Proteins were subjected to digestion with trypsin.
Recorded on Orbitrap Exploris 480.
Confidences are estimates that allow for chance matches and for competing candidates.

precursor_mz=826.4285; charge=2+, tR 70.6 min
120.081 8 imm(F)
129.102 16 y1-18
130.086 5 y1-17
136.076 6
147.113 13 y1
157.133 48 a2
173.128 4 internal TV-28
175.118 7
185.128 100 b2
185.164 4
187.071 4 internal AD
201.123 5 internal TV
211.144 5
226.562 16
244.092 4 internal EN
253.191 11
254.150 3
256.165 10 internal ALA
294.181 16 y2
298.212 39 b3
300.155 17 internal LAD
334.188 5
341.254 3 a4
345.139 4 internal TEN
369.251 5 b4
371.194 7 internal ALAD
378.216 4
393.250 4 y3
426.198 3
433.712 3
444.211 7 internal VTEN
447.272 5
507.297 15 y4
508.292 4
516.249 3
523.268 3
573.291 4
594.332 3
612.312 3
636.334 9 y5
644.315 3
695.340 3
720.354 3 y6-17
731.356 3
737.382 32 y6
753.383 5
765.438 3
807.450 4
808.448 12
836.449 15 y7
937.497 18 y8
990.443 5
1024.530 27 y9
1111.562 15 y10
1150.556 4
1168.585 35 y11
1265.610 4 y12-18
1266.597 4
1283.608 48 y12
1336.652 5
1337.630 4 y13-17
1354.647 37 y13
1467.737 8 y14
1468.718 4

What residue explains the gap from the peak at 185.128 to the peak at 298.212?
Observed 113.084, residue mass 113.084, matched to leucine or isoleucine (L/I).

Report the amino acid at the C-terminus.
The residue is lysine (K).

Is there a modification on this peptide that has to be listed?
Nope.

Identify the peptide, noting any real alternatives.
{"LALADGSSTVTENVFK": "confident"}

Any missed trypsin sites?
It has none.

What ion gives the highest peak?
m/z 185.128 is labelled b2, which refers to the first 2 residues (LA), charge 1+.

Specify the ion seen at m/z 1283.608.
The annotation at m/z 1283.608 is y12, which stands for the last 12 residues (DGSSTVTENVFK), charge 1+.

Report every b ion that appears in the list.
b2, b3 and b4.